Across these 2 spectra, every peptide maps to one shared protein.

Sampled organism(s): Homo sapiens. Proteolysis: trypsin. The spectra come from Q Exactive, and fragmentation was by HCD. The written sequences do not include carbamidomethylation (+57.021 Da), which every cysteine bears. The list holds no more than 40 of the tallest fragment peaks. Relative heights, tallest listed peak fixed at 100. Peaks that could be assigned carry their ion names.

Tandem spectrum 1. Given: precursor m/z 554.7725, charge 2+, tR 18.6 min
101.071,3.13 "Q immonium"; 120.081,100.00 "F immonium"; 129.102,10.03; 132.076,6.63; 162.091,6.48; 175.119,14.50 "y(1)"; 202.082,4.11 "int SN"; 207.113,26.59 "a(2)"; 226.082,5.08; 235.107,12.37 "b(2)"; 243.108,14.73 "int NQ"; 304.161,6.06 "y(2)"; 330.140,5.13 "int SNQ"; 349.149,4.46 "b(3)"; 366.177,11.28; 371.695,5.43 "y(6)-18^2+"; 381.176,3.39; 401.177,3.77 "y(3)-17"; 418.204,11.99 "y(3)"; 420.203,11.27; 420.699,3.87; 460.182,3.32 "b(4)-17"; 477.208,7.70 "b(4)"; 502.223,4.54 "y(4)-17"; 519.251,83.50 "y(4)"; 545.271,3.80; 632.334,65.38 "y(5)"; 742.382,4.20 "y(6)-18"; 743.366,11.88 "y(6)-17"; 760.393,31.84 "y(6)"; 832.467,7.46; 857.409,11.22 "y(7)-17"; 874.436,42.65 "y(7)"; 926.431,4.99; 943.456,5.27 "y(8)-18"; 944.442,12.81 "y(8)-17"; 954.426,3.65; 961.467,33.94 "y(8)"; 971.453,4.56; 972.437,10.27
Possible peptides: {"FSNQITNER": "very high"}

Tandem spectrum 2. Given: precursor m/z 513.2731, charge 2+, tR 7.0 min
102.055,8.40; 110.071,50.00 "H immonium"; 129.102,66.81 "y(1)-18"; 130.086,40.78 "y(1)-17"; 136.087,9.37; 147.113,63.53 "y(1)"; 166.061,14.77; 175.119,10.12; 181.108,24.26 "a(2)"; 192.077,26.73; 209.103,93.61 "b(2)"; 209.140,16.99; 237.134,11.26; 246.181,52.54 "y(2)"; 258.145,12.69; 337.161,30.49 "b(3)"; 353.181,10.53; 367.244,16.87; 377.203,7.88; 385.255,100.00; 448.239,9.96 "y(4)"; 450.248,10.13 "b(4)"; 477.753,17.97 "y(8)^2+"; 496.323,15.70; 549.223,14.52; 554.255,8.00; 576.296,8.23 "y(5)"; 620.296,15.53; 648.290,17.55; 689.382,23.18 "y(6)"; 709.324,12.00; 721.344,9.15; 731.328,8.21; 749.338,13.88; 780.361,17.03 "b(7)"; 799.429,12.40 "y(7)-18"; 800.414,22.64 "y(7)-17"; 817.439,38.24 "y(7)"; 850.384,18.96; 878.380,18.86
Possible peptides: {"AHQLQSDVK": "very high"}

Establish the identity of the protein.
Nebulin-related-anchoring protein (NRAP, Q86VF7).